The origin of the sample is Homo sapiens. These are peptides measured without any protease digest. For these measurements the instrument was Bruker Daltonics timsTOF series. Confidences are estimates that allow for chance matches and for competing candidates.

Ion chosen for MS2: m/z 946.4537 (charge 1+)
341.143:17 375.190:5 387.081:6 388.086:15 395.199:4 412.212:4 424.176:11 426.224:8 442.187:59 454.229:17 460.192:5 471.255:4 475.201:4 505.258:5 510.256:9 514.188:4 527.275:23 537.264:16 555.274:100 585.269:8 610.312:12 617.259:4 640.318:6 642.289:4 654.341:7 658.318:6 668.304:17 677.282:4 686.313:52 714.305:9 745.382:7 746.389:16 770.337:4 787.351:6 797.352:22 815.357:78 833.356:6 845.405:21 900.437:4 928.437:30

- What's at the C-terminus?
  Leucine or isoleucine, L/I.

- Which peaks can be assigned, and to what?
  505.258 (y4) | 845.405 (y8) | 442.187 (b5) | 555.274 (b6 +I) | 686.313 (b7 +M) | 815.357 (b8 +E) | 424.176 (b5-H2O) | 537.264 (b6-H2O) | 668.304 (b7-H2O) | 797.352 (b8-H2O) | 527.275 (a6) | 658.318 (a7) | 787.351 (a8) | 928.437 (parent-H2O) | 341.143 (internal PAGD) | 454.229 (internal PAGDI) | 585.269 (internal PAGDIM)

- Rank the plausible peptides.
  TPAGDIMEL - 0.99